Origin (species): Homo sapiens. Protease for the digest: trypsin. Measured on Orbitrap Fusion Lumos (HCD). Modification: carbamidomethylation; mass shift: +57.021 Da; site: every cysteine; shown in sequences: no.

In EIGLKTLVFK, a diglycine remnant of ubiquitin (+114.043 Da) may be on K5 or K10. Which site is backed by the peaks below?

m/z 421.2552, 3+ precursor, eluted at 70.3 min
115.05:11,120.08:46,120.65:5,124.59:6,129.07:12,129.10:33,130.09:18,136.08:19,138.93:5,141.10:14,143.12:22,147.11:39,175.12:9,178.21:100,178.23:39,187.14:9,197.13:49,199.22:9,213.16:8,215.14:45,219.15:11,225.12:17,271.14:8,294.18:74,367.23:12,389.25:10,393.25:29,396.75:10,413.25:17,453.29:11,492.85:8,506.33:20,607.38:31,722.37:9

Modified at K5: EIGLK(+114.04)TLVFK. What is seen for y1 at 147.11, y3 2+ at 197.13 and y2 at 294.18 fits K5 and does not fit K10.

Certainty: confident
Marked peaks: immonium F at 120.08, y1-H2O at 129.10, y1-NH3 at 130.09, y1 at 147.11, y3 2+ at 197.13, LV internal at 213.16, a2 at 215.14, b2-H2O at 225.12, y2 at 294.18, y3 at 393.25, GLK(+114.04) internal at 413.25, y4 at 506.33, y5 at 607.38